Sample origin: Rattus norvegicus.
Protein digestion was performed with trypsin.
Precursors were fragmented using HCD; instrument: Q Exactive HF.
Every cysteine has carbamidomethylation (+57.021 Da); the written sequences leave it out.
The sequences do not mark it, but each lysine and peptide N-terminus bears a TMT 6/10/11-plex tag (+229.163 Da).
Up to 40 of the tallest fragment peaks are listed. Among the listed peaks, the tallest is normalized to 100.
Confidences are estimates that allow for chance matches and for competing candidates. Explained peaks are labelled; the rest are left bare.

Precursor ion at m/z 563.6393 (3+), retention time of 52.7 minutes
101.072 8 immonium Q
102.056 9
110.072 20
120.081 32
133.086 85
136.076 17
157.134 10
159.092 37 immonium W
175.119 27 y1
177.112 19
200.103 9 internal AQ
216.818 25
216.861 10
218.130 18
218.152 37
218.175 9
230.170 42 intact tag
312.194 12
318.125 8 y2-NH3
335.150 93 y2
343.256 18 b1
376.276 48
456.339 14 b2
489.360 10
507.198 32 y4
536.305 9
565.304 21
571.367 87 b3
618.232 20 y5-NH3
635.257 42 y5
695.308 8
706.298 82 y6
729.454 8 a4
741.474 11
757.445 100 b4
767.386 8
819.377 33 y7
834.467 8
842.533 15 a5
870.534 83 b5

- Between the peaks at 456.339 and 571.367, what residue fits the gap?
  The spacing comes out at 115.028. That corresponds to aspartate (D), residue mass 115.027.

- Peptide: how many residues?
  The peptide is 12 residues long.

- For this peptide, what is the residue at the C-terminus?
  It is arginine (R).

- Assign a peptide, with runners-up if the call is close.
  - LIDWLIAQGDCR, probability 0.99

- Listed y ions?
  y1, y2, y4, y5, y6 and y7.

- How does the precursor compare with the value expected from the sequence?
  A theoretical m/z of 563.6379 puts the error at +2.5 ppm.